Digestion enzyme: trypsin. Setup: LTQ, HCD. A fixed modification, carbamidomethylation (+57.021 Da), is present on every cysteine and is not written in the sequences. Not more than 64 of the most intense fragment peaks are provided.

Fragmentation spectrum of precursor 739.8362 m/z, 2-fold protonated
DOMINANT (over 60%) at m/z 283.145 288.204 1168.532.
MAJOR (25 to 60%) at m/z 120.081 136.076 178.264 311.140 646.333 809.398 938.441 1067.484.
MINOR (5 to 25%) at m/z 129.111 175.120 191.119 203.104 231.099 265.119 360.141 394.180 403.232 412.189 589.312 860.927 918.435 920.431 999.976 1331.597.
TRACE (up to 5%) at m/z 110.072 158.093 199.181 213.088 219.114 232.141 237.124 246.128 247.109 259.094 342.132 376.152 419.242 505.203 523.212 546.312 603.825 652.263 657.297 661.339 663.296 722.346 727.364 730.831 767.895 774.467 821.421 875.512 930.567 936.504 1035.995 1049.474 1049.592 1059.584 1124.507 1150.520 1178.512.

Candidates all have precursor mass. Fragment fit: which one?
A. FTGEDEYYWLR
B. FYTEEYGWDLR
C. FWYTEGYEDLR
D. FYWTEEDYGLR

B
The counts of b and y ions that match are 3 for A, 12 for B, 4 for C and 5 for D.

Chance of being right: 0.99
What each peak is: immonium F (120.081), immonium Y (136.076), y1-NH3 (158.093), y1 (175.120), int TE-CO (203.104), int TE-H2O (213.088), int TE (231.099), int YT-CO (237.124), int YT-H2O (247.109), int EE (259.094), int YT (265.119), a2 (283.145), y2 (288.204), b2 (311.140), int TEE-H2O (342.132), int TEE (360.141), b3-H2O (394.180), y3 (403.232), b3 (412.189), y4 (589.312), y5 (646.333), b5-H2O (652.263), y10-H2O^2 (657.297), parent-H2O^2 (730.831), y6 (809.398), y7-H2O (920.431), y7 (938.441), y8-H2O (1049.474), y8 (1067.484), y9-H2O (1150.520), y9 (1168.532), y10 (1331.597)